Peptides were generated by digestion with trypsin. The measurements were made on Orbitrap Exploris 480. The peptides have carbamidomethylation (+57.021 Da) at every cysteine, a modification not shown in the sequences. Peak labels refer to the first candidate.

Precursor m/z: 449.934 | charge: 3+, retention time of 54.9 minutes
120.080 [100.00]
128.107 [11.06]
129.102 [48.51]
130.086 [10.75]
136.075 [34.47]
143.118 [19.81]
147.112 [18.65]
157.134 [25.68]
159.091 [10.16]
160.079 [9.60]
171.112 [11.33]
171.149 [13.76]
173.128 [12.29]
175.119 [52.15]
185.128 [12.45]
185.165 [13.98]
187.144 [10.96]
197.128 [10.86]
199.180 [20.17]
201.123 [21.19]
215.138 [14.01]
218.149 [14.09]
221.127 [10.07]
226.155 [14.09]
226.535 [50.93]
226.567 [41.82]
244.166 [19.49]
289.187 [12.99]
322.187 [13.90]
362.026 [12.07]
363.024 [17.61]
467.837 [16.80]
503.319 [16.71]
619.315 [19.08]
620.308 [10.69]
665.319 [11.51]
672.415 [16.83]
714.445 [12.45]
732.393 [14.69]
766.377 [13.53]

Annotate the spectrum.
- y1+ +K, 147.11
- y2+ +A, 218.15
- y3+ +A, 289.19
- y5+ +TL, 503.32
- b2+ +KP, 226.16
- b5+ +TYE, 619.32
- b6+ +L, 732.39
- y1-H2O+, 129.10
- y1-NH3+, 130.09
- y2-NH3+, 201.12
- imm. Y, 136.08

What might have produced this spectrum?
* KPTYELLTLAAK: very strong